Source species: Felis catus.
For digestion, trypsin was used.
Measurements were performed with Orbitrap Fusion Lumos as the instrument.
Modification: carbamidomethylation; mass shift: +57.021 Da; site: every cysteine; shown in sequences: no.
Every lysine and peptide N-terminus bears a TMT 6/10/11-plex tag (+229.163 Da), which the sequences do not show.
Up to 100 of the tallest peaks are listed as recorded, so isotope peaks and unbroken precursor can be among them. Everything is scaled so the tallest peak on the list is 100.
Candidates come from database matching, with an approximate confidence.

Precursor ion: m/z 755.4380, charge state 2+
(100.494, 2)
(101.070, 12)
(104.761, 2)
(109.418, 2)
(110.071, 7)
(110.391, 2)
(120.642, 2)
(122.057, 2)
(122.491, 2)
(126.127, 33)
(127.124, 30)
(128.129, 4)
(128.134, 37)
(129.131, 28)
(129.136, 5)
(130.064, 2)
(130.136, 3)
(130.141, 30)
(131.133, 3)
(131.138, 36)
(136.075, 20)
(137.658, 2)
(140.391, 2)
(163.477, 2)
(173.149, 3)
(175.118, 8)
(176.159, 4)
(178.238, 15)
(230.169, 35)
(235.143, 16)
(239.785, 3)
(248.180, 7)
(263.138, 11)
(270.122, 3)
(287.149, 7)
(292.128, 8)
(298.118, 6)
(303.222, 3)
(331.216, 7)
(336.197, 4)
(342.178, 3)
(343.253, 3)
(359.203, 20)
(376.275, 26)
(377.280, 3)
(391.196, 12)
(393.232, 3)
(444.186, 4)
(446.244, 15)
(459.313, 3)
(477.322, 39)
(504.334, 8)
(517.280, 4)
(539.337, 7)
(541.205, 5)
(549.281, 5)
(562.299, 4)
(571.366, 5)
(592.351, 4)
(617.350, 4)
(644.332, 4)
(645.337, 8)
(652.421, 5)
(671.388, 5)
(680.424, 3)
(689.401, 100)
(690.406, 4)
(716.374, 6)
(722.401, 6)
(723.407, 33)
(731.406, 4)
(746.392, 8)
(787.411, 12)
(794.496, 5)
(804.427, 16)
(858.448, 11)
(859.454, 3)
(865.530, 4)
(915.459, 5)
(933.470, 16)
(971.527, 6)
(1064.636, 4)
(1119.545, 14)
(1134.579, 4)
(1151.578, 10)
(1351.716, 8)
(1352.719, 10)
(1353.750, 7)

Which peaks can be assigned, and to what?
imm(Q) (101.07), reporter (126.13), reporter (127.12), reporter (128.13), reporter (128.13), reporter (129.13), reporter (129.14), reporter (130.14), reporter (130.14), reporter (131.13), reporter (131.14), imm(Y) (136.08), tag ion (230.17), a1 (303.22), b1 (331.22), internal AQAA (342.18), y1 (376.28), y1 M+1 (377.28), b2 (446.24), b3 (517.28), y2 (539.34), b4 (645.34), y3 (652.42), b5 (716.37), b6 (787.41), y5 (794.50), b7 (858.45), b7 M+1 (859.45), y6 (865.53), b8 (971.53), y8 (1064.64)

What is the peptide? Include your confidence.
TN[Deamidated]AQAAALYK [0.99]

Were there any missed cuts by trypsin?
Count: 0.

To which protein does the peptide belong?
Gelsolin-like domain-containing protein (CAPG, A0ABI7W0S4), residues 274 to 283.